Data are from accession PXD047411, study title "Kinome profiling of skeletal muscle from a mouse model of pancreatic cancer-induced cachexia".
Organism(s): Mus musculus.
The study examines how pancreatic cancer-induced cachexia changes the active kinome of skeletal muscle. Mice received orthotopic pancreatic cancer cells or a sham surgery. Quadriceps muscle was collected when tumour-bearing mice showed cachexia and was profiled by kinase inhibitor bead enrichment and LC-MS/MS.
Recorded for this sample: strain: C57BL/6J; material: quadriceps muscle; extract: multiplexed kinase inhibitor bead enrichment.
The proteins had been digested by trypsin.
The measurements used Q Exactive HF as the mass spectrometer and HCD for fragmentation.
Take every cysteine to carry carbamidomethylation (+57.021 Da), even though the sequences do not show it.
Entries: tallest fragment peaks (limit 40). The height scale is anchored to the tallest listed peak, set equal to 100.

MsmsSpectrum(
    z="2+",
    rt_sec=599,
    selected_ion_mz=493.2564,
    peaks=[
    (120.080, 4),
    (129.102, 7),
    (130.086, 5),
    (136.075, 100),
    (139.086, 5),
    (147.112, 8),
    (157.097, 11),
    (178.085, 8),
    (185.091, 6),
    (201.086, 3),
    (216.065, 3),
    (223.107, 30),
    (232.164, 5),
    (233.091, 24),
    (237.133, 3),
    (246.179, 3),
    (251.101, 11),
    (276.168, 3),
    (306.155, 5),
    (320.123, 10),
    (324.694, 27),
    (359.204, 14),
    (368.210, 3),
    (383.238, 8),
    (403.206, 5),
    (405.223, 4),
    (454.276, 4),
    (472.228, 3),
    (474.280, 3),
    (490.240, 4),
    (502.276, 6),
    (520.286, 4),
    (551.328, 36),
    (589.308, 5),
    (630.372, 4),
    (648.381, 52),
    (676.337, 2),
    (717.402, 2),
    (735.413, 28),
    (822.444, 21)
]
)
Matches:
- YSSPPAHVK, probability 99%
Modified residues: none
Molecular formula: C45H68N12O13
Mass error: -4.7 ppm
Bond coverage: 8 of 8
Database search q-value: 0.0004
Protein: Titin (Ttn, A2ASS6)
Position in protein: 33931-33939
Taxon: Mus musculus
Measured neutral mass: 984.498 Da
Annotation: 129.102 (y1-H2O+) | 130.086 (y1-NH3+) | 136.075 (immonium Y) | 147.112 (y1+) | 157.097 (internal-SP-CO) | 185.091 (internal-SP) | 223.107 (a2+) | 233.091 (b2-H2O+) | 237.133 (internal-HV) | 246.179 (y2+) | 251.101 (b2+) | 276.168 (y5++) | 306.155 (internal-PAH) | 320.123 (b3-H2O+) | 324.694 (y6++) | 359.204 (y7-H2O++) | 368.210 (y7++) | 383.238 (y3+) | 403.206 (internal-PPAH) | 405.223 (internal-PAHV) | 454.276 (y4+) | 502.276 (internal-PPAHV) | 551.328 (y5+) | 648.381 (y6+) | 717.402 (y7-H2O+) | 735.413 (y7+) | 822.444 (y8+)